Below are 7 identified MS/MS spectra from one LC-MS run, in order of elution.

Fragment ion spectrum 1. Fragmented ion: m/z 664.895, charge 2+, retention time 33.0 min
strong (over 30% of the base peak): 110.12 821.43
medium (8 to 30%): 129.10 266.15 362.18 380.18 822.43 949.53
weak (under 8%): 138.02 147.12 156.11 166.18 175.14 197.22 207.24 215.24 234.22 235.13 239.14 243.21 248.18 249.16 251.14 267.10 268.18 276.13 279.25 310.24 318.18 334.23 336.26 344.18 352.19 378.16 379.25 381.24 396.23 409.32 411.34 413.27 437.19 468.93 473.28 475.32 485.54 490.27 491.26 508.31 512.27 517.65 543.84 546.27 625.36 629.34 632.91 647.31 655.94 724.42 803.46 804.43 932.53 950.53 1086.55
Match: ELHKPVIVHTR 99%
Mods: none
Explained intensity: 71%
Fragment matches: 175.14 y1+, 413.27 y3+, 512.27 y4+, 625.36 y5+, 724.42 y6+, 821.43 y7+, 949.53 y8+, 475.32 y8++, 543.84 y9++, 380.18 b3+, 508.31 b4+, 396.23 y3-NH3+, 804.43 y7-NH3+, 362.18 b3-H2O+, 490.27 b4-H2O+, 215.24 a2+, 655.94 precursor-H2O++, 110.12 Imm-H, 381.24 b3+ isotope, 822.43 y7+ isotope, 950.53 y8+ isotope

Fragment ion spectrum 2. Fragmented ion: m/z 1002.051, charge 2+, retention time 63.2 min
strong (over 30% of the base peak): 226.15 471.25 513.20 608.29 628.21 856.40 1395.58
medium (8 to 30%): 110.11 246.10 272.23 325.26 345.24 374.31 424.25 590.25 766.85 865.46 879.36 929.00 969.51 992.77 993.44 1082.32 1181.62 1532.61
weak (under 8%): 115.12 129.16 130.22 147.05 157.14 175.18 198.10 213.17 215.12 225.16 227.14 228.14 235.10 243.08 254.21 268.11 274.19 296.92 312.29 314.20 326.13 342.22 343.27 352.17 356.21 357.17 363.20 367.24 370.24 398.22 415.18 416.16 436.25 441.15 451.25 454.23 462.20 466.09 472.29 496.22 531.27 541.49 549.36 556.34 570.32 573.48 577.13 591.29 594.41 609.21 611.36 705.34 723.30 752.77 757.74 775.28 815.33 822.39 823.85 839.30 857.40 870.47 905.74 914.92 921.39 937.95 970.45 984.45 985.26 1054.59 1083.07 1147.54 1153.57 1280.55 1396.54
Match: RQLDDLDLIVVDHPQVK 99%
Mods: none
Explained intensity: 59%
Fragment matches: 147.05 y1+, 246.10 y2+, 374.31 y3+, 471.25 y4+, 608.29 y5+, 822.39 y7+, 921.39 y8+, 1147.54 y10+, 398.22 b3+, 513.20 b4+, 628.21 b5+, 856.40 b7+, 969.51 b8+, 1082.32 b9+, 1181.62 b10+, 1395.58 b12+, 1532.61 b13+, 766.85 b13++, 879.36 b15++, 929.00 b16++, 228.14 y2-H2O+, 356.21 y3-H2O+, 454.23 y4-NH3+, 590.25 y5-H2O+, 705.34 y6-H2O+, 268.11 b2-NH3+, 496.22 b4-NH3+, 611.36 b5-NH3+, 839.30 b7-NH3+, 370.24 a3+, 1153.57 a10+, 992.77 precursor-H2O++, 110.11 Imm-H, 472.29 y4+ isotope, 609.21 y5+ isotope, 857.40 b7+ isotope, 970.45 b8+ isotope, 1396.54 b12+ isotope

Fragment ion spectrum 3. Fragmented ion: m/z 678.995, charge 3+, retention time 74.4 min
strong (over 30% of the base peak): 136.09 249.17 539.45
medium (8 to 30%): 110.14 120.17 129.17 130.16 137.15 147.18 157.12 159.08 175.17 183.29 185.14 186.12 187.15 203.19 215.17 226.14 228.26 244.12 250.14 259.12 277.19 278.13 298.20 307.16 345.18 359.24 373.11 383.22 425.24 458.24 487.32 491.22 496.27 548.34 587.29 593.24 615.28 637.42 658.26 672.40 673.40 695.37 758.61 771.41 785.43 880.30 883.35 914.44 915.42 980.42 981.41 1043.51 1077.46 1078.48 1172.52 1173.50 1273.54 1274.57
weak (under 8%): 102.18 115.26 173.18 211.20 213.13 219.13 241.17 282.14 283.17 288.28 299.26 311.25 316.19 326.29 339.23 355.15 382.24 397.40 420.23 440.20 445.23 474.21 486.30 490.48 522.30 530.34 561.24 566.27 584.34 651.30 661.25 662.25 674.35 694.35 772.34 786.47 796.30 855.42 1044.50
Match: TTINYFAM[+15.9949]PPSTFGAIC[+57.0215]K 99%
Mods: oxidation on M8 and carbamidomethylation on C17
Explained intensity: 38%
Fragment matches: 147.18 y1+, 307.16 y2+, 420.23 y3+, 491.22 y4+, 548.34 y5+, 695.37 y6+, 796.30 y7+, 883.35 y8+, 980.42 y9+, 1077.46 y10+, 539.45 y10++, 203.19 b2+, 316.19 b3+, 593.24 b5+, 129.17 y1-H2O+, 130.16 y1-NH3+, 474.21 y4-NH3+, 185.14 b2-H2O+, 298.20 b3-H2O+, 175.17 a2+, 288.28 a3+, 120.17 Imm-F, 136.09 Imm-Y, 981.41 y9+ isotope, 1078.48 y10+ isotope

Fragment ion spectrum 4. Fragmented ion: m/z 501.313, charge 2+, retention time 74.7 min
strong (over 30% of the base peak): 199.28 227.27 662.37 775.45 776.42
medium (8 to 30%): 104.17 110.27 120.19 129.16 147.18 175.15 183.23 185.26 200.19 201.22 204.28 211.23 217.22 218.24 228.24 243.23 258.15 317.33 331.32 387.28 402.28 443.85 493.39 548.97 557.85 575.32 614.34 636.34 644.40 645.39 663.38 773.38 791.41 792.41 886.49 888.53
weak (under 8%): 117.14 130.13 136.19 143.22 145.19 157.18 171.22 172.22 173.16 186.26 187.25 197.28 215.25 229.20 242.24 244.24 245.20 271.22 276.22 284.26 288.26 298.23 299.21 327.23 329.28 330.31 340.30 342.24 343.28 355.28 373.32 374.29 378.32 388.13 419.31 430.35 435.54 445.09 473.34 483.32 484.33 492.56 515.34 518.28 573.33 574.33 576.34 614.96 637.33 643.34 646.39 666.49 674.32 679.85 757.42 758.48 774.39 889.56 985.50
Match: LLLSGVMLR 99%
Mods: none
Explained intensity: 45%
Fragment matches: 175.15 y1+, 288.26 y2+, 419.31 y3+, 518.28 y4+, 575.32 y5+, 662.37 y6+, 775.45 y7+, 888.53 y8+, 227.27 b2+, 340.30 b3+, 484.33 b5+, 157.18 y1-H2O+, 271.22 y2-NH3+, 402.28 y3-NH3+, 644.40 y6-H2O+, 757.42 y7-H2O+, 758.48 y7-NH3+, 199.28 a2+, 104.17 Imm-M, 576.34 y5+ isotope, 663.38 y6+ isotope, 776.42 y7+ isotope, 889.56 y8+ isotope

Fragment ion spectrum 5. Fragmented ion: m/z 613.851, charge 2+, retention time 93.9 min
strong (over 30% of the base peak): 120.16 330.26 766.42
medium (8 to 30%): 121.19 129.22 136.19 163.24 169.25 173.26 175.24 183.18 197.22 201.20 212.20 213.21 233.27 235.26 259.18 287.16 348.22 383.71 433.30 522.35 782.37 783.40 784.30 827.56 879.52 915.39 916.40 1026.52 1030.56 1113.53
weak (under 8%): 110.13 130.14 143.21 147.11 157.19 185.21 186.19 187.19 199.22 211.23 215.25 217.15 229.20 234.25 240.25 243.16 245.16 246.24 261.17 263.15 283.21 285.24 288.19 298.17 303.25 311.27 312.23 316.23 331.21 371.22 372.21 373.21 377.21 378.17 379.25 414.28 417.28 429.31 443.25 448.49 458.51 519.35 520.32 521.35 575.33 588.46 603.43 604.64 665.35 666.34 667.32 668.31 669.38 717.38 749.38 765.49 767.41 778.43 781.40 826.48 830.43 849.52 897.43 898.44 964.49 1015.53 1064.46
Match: ISFIPFAIYR 99%
Mods: none
Explained intensity: 40%
Fragment matches: 175.24 y1+, 522.35 y4+, 669.38 y5+, 766.42 y6+, 383.71 y6++, 879.52 y7+, 1026.52 y8+, 1113.53 y9+, 201.20 b2+, 348.22 b3+, 157.19 y1-H2O+, 749.38 y6-NH3+, 183.18 b2-H2O+, 330.26 b3-H2O+, 443.25 b4-H2O+, 173.26 a2+, 433.30 a4+ or y3-H2O+, 120.16 Imm-F, 136.19 Imm-Y, 767.41 y6+ isotope

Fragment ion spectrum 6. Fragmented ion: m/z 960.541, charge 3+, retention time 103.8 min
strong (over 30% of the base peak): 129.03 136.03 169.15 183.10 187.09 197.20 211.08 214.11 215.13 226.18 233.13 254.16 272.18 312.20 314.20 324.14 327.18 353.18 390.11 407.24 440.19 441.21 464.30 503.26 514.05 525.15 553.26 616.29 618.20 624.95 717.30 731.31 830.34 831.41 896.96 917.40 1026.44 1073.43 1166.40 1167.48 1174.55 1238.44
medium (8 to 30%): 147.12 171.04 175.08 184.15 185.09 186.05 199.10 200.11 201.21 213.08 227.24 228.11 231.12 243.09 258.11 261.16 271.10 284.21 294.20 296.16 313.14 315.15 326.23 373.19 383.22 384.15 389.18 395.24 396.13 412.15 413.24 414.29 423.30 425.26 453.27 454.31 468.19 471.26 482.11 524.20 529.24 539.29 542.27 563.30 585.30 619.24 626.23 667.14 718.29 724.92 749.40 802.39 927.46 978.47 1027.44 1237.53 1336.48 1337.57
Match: VPYELDIPVVSGLPIITGVGEDKVLEK 99%
Mods: none
Explained intensity: 25%
Fragment matches: 147.12 y1+, 389.18 y3+, 616.29 y5+, 731.31 y6+, 917.40 y8+, 1073.43 y10+, 1174.55 y11+, 749.40 y14++, 197.20 b2+, 717.30 b6+, 830.34 b7+, 1026.44 b9+, 129.03 y1-H2O+, 258.11 y2-H2O+, 169.15 a2+, 802.39 a7+, 927.46 b8+ or y18++, 136.03 Imm-Y, 718.29 b6+ isotope, 831.41 b7+ isotope, 1027.44 b9+ isotope

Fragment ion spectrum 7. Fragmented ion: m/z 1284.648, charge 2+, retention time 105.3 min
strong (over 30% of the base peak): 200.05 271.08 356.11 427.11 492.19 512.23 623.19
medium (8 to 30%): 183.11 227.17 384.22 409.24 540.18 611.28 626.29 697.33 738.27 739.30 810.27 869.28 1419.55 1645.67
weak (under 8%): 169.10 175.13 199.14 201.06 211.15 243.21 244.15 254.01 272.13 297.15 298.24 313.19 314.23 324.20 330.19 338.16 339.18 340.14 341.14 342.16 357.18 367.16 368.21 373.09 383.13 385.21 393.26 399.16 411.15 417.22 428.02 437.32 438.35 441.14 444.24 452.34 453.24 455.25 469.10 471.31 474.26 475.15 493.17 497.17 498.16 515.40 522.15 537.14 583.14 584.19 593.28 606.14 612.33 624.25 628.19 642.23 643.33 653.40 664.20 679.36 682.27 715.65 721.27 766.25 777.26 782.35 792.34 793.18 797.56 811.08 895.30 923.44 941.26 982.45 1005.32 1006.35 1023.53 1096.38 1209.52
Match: AQALPEEALPEPLLNLMDMPGYR 99%
Mods: none
Explained intensity: 52%
Fragment matches: 175.13 y1+, 338.16 y2+, 492.19 y4+, 623.19 y5+, 738.27 y6+, 869.28 y7+, 982.45 y8+, 1096.38 y9+, 1209.52 y10+, 1419.55 y12+, 1645.67 y14+, 200.05 b2+, 271.08 b3+, 384.22 b4+, 739.30 b7+, 810.27 b8+, 923.44 b9+, 474.26 y4-H2O+, 606.14 y5-NH3+, 183.11 b2-NH3+, 254.01 b3-NH3+, 367.16 b4-NH3+, 593.28 b6-NH3+, 792.34 b8-H2O+, 356.11 a4+, 453.24 a5+, 782.35 a8+, 385.21 b4+ isotope, 493.17 y4+ isotope, 624.25 y5+ isotope, 811.08 b8+ isotope

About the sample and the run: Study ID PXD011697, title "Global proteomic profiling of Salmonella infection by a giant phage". The analysed material came from Salmonella phage SPN3US. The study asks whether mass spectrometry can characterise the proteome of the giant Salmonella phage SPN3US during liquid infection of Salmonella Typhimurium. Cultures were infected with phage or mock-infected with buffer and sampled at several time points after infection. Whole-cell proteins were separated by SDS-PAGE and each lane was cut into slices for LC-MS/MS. Sample conditions: material: cells; medium: M9CA medium with glucose. The peptides come from proteins digested with trypsin. Instrument for these spectra: Orbitrap Fusion Lumos. MS2 resolution: low (0.5 m/z tolerance).